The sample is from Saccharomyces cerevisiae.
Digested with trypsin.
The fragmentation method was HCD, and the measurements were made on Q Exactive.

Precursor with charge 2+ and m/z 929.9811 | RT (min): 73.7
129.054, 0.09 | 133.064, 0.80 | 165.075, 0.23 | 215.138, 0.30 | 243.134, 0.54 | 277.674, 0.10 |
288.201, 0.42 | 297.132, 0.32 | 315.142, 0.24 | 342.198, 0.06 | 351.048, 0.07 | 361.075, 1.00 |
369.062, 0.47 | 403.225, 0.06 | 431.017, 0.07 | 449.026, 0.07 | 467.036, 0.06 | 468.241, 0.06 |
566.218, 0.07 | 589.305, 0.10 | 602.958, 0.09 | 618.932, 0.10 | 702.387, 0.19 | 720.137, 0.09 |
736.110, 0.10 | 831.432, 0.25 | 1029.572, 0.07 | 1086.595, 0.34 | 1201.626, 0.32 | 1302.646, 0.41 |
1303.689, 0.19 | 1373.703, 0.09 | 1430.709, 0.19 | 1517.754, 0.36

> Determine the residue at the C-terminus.
R = arginine.

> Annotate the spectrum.
* 288.201 = y2 +IR
* 403.225 = y3 +D
* 589.305 = y4 +W
* 702.387 = y5 +L
* 831.432 = y6 +E
* 1029.572 = y8 +VV
* 1086.595 = y9 +G
* 1201.626 = y10 +N[Deamidated]
* 1302.646 = y11 +T
* 1373.703 = y12 +A
* 1430.709 = y13 +G
* 1517.754 = y14 +S
* 243.134 = b2 +EL
* 342.198 = b3 +V
* 468.241 = b5-H2O
* 215.138 = a2

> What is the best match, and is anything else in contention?
ELVSGATN[Deamidated]GVVELWDIR [0.99]

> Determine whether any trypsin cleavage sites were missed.
It has none.